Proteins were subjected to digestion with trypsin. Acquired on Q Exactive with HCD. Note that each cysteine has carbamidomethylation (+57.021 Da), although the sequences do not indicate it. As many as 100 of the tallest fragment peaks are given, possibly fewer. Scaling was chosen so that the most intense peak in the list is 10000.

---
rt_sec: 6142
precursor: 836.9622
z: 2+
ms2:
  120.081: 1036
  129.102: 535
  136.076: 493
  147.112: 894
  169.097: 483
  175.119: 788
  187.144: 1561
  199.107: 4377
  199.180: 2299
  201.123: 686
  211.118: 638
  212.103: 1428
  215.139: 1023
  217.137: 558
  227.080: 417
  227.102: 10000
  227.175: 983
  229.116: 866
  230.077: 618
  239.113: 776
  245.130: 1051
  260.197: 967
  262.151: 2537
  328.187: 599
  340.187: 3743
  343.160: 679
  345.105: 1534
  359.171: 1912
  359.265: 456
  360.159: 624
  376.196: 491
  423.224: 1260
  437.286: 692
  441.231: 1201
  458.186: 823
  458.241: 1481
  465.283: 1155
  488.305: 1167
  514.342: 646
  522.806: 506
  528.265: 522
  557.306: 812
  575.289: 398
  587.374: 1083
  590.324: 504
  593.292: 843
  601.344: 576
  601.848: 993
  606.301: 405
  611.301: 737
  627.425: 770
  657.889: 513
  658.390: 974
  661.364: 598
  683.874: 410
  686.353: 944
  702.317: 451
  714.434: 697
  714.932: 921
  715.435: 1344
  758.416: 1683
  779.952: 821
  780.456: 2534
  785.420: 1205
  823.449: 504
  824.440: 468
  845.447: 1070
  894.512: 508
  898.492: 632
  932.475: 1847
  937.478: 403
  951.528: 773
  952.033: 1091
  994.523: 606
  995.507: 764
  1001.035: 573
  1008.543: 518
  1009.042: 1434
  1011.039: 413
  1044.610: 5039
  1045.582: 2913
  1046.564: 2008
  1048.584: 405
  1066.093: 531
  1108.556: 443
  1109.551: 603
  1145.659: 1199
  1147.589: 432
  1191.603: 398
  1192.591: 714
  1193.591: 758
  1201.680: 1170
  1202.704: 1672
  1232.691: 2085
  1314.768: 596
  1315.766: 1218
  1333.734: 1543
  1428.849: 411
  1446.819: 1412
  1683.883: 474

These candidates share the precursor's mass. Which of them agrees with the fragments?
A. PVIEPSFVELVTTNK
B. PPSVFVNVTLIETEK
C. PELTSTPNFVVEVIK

C, PELTSTPNFVVEVIK. b and y ions matched to peaks: 1 for A, 3 for B and 15 for C.

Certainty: secure
Identified fragments: {"147.112": "y1", "260.197": "y2", "359.265": "y3", "488.305": "y4", "587.374": "y5", "1044.610": "y9", "522.806": "y9 2+", "1145.659": "y10", "1232.691": "y11", "1333.734": "y12", "1446.819": "y13", "227.102": "b2", "340.187": "b3", "441.231": "b4", "528.265": "b5", "129.102": "y1-H2O", "423.224": "b4-H2O", "611.301": "b6-H2O", "199.107": "a2", "328.187": "internal VVE", "359.171": "internal PNF", "458.241": "internal PNFV", "557.306": "internal PNFVV", "686.353": "internal PNFVVE", "120.081": "F immonium"}